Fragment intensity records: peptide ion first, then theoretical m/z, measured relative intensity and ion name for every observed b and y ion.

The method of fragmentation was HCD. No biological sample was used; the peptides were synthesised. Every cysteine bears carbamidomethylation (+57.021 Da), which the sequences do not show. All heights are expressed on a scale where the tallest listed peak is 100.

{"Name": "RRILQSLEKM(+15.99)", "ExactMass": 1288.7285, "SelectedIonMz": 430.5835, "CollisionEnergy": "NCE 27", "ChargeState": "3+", "mz": [157.108,166.053,213.650,270.192,294.148,313.210,334.222,377.738,423.191,434.280,498.801,536.275,539.378,562.849,623.307,996.595], "intensity": [1,31,1,1,4,1,1,3,2,11,53,1,1,100,2,1], "ann": ["b2++","y1","b3++","b4++","y2","b2","b5++","b6++","y3","b7++","b8++","y4","b4","b9++","y5","b8"]}

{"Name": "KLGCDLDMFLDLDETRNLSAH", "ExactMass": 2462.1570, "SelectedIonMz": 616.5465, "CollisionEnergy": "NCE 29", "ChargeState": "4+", "mz": [156.077,227.114,242.186,287.636,314.146,399.714,401.692,459.238,461.900,464.236,467.212,510.923,521.749,540.746,554.603,574.265,578.291,635.805,687.349,692.347,765.881,798.422,802.376,831.401,888.915,927.464,933.417,1042.491,1080.485], "intensity": [44,8,2,1,5,4,3,1,2,6,1,4,14,1,1,11,30,100,8,85,36,1,33,9,7,2,31,3,16], "ann": ["y1","y2","b2","b5++","y3","y7++","b7++","b4","y12+++","y8++","b8++","y13+++","y9++","b9++","y14+++","b5","y10++","y11++","b6","y12++","y13++","y7","b7","y14++","y15++","y8","b8","y9","b9"]}

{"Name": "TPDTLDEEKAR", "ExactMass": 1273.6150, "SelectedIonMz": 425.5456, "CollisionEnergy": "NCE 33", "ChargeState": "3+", "mz": [175.119,187.629,199.108,246.156,252.150,314.135,316.672,374.185,374.251,415.182,430.727,481.251,503.294,538.765,587.291,632.336,643.293,747.363,860.447,961.495,1076.522], "intensity": [27,5,8,30,4,24,5,15,34,4,30,36,32,66,19,42,5,100,34,16,13], "ann": ["y1","y3++","b2","y2","y4++","b3","y5++","y6++","y3","b4","y7++","y8++","y4","y9++","y10++","y5","b6","y6","y7","y8","y9"]}

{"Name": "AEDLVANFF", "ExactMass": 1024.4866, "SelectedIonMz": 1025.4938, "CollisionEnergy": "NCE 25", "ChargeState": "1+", "mz": [201.087,313.155,316.114,427.198,429.198,498.235,528.266,599.304,710.387,713.346,860.415], "intensity": [7,25,47,10,100,19,96,61,3,31,96], "ann": ["b2","y2","b3","y3","b4","y4","b5","b6","y6","b7","b8"]}

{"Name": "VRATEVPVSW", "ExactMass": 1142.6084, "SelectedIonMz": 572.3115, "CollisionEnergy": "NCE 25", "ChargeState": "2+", "mz": [205.097,256.177,279.156,292.129,327.214,328.690,377.216,391.198,426.751,428.262,470.267,488.250,557.304,587.319,656.373,753.425,852.494,939.526], "intensity": [41,1,1,100,1,2,20,1,4,1,7,33,8,1,58,1,60,28], "ann": ["y1","b2","b5++","y2","b3","b6++","b7++","y3","b8++","b4","b9++","y4","b5","y5","b6","b7","b8","b9"]}

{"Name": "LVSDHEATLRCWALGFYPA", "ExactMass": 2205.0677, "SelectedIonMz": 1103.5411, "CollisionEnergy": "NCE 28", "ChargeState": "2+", "mz": [187.108,213.160,350.171,552.278,667.345,681.320,734.854,752.357,770.372,826.914,855.425,896.435,928.959,1010.491,1122.590,1240.593,1468.700,1525.762,1539.737,1652.821,1856.911], "intensity": [44,2,15,7,3,7,7,3,21,26,53,4,92,100,4,5,4,3,4,6,4], "ann": ["y2","b2","y3","b5","y6","b6","b12++","b7","b13++","b14++","b15++","y15++","b16++","b17++","b10","y10","b12","y13","b13","b14","b16"]}

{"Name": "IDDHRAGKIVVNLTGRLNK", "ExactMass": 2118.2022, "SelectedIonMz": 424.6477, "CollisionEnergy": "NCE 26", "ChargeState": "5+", "mz": [131.081,147.113,229.118,261.156,294.185,344.145,344.709,369.209,401.251,402.231,447.233,458.272,503.775,507.806,553.309,557.341,587.362,592.695,602.844,613.883,659.865,688.410,801.494,915.537], "intensity": [7,100,34,12,18,23,43,17,45,19,38,75,22,90,44,54,58,13,13,17,26,80,11,14], "ann": ["y2++","y1","b2","y2","y5++","b3","y6++","b10+++","y7++","b11+++","b8++","y8++","b9++","y9++","b10++","y10++","y5","y16+++","b11++","y11++","b12++","y6","y7","y8"]}

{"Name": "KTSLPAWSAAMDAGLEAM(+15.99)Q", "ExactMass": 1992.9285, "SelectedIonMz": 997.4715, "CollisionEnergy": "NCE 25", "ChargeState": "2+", "mz": [147.076,159.095,294.112,317.182,365.149,430.266,494.192,598.356,607.276,664.297,694.337,735.334,750.879,784.435,815.401,850.361,850.919,871.467,924.437,942.504,981.402,1013.541,1052.439,1123.476,1144.582,1210.508,1259.609,1330.646,1387.667,1500.752,1564.677,1629.794], "intensity": [36,3,100,4,63,54,18,19,6,23,6,14,8,50,22,23,23,19,44,26,18,29,15,13,26,19,17,18,12,14,7,6], "ann": ["y1","immonium W","y2","b3","y3","b4","y4","b6","y5","y6","b14++","y7","b15++","b7","b16++","y8","b17++","b8","b18++","b9","y9","b10","y10","y11","b11","y12","b12","b13","b14","b15","y15","b16"]}

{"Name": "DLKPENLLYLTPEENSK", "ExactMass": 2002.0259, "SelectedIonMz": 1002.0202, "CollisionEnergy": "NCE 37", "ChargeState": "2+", "mz": [147.113,229.118,234.145,348.188,357.213,477.230,583.309,606.273,697.352,703.326,804.373,810.436,917.457,923.520,944.507,1080.521,1086.583,1193.605,1199.667,1420.732,1646.827], "intensity": [8,2,15,24,1,20,2,6,1,100,27,4,14,3,2,15,2,8,1,1,4], "ann": ["y1","b2","y2","y3","b3","y4","b5","y5","b6","y6","y7","b7","y8","b8","y16++","y9","b9","y10","b10","y12","y14"]}

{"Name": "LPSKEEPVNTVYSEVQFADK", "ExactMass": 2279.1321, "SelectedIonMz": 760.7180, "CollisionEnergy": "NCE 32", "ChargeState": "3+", "mz": [147.113,211.144,262.140,298.176,333.177,480.245,543.759,548.288,608.304,707.372,836.415,923.447,1035.505,1086.510,1095.568,1185.579,1194.636], "intensity": [18,6,18,5,24,37,5,4,33,33,22,67,32,100,5,11,5], "ann": ["y1","b2","y2","b3","y3","y4","y9++","b10++","y5","y6","y7","y8","y18++","y9","b10","y10","b11"]}